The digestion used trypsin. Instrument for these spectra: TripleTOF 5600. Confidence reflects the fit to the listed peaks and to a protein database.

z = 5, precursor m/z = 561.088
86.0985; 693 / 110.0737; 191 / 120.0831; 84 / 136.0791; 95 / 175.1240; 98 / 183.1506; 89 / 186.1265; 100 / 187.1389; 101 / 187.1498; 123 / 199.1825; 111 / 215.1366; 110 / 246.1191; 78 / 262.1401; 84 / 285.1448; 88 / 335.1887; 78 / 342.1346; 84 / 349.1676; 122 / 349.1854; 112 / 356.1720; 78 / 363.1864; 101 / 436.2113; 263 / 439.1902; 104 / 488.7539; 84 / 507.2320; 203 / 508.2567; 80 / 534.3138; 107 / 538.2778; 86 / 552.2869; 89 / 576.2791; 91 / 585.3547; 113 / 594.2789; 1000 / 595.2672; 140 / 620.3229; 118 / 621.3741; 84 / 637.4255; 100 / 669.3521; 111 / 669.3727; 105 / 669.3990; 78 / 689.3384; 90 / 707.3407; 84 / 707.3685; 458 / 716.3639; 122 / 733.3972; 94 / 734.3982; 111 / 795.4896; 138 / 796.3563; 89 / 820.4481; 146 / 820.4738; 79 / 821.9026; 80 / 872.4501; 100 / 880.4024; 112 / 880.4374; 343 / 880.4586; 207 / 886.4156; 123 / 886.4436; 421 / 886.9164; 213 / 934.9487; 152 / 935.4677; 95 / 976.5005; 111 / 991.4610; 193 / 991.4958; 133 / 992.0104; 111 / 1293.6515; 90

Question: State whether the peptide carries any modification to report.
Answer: The answer is no.

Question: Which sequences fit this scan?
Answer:
1. LPGHAGSINEVAFHPDEPIIISASSDK	high

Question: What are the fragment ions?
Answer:
86.0985: imm. L/I
110.0737: imm. H
120.0831: imm. F
183.1506: a2
262.1401: y2
349.1676: y3
356.1720: int AFH
436.2113: y4
488.7539: b10^2+
507.2320: y5
538.2778: b11^2+
594.2789: y6
620.3229: b7
689.3384: y7-18
707.3407: b14-17^2+
707.3685: y7
733.3972: b8
820.4481: y8
821.9026: b16^2+
886.4156: b17^2+
886.9164: b17^2+ iso1
934.9487: b18^2+
976.5005: b10
991.4958: b19^2+
1293.6515: b13